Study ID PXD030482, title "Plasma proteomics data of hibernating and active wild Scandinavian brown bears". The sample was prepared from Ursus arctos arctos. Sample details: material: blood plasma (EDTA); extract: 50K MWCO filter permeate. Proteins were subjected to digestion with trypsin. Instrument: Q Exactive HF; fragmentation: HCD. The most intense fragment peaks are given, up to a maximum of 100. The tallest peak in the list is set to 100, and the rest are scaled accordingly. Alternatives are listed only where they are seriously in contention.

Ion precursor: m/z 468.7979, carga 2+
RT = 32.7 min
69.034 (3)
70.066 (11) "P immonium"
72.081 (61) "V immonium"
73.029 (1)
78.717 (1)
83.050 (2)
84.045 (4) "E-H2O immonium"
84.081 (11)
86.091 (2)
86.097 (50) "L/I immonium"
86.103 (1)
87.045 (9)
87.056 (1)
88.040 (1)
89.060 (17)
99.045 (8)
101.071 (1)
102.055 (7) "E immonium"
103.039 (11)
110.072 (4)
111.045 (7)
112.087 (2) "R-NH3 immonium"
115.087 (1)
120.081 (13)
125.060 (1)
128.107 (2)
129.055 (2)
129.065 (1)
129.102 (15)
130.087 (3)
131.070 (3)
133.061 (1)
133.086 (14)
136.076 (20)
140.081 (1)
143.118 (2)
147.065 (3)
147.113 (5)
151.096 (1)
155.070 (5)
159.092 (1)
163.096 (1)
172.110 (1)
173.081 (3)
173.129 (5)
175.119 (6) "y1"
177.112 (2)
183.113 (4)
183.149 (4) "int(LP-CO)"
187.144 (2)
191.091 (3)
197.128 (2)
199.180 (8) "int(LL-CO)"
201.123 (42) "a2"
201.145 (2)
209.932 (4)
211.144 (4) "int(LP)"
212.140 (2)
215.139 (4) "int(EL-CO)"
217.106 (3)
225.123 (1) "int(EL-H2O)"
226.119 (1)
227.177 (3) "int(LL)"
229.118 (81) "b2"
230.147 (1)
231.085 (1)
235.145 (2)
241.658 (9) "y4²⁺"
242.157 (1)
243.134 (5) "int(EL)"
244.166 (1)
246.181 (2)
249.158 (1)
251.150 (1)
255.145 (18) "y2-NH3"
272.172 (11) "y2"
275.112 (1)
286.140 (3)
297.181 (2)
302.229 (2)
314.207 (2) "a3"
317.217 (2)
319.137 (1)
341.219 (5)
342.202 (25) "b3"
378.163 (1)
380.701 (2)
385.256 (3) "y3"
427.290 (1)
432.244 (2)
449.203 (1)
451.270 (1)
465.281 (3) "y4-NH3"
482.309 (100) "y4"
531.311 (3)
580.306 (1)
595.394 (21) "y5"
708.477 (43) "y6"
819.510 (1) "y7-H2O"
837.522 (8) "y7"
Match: VELLPLPR
Estimated confidence: near certain
Runners-up: -
Chemical formula: C44H77N11O11; Theoretical neutral mass: 935.5804 Da; Precursor mass error: +0.9 ppm; Matched intensity: 68%; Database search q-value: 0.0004; Measured neutral mass: 935.581 Da; Stretches of unproven order: none